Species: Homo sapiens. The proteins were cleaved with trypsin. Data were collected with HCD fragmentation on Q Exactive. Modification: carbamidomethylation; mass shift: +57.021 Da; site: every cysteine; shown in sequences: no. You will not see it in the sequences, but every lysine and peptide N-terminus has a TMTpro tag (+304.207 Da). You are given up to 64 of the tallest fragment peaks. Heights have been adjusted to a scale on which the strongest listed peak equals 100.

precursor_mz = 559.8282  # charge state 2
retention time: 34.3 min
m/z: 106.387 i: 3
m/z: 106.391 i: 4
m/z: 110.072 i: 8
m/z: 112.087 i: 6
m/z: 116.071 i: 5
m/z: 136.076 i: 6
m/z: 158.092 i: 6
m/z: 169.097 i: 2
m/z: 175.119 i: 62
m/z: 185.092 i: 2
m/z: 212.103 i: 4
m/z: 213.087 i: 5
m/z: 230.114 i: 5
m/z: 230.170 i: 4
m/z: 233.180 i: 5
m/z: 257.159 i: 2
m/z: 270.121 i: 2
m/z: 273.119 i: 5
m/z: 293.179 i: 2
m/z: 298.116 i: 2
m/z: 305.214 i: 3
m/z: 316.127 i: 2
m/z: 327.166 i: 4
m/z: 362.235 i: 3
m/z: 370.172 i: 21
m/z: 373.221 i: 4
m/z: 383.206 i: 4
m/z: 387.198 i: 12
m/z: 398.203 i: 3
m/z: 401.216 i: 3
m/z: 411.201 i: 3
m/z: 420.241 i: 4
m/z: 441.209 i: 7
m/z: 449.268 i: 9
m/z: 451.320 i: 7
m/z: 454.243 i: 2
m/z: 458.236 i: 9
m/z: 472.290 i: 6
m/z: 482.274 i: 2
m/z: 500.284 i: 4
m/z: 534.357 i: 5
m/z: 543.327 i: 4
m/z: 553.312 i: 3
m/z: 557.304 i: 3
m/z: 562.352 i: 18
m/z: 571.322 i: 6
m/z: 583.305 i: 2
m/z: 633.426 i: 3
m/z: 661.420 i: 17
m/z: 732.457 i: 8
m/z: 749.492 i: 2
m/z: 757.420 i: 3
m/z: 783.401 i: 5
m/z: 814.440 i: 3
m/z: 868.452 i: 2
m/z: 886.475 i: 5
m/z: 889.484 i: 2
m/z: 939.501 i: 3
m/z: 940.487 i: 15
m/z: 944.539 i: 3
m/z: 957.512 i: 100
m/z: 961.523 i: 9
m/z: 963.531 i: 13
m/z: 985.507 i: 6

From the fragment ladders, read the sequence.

In neutral form, the 2+ precursor at m/z 559.8282 has a mass of 1117.642 Da.

Starting from water plus a proton (19.018), the y series reads from the C-terminus:
y1 175.119: +156.101 = R
y3 387.198: +212.079 = a gap that fits D + P (order open)
y4 458.236: +71.038 = A
y5 557.304: +99.068 = V
y7 757.420: +200.116 = a gap that fits L/I + S, or T + V (order open)
Final y -> MH+: 361.23 = G with the terminal +304.21

For the b series, read from the N-terminus and start from a proton (1.007):
b1 362.235: +361.228 = G with the terminal +304.21
b2 449.268: +87.033 = S
b3 562.352: +113.084 = L/I
b4 661.420: +99.068 = V
b5 732.457: +71.037 = A
b7 944.539: +212.082 = a gap that fits D + P (order open)
Last b -> MH+ - H2O (whole peptide): 156.10 = R

Result: GSLVA[212.082 Da]R, incomplete where a mass is shown. Each L may be isoleucine.

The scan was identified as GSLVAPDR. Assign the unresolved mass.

PD accounts for the 212.082 gap (calc. 212.080).
Peptide mass: 1117.642 Da (calculated).

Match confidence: 99%
Matched peaks: y1+ at 175.12, y3+ at 387.20, y4+ at 458.24, y5+ at 557.30, y7+ at 757.42, b1+ at 362.24, b2+ at 449.27, b3+ at 562.35, b4+ at 661.42, b5+ at 732.46, b7+ at 944.54, y1-NH3+ at 158.09, y2-NH3+ at 273.12, y3-NH3+ at 370.17, y4-NH3+ at 441.21, a3+ at 534.36, a4+ at 633.43, imm R-NH3 at 112.09, intact tag at 305.21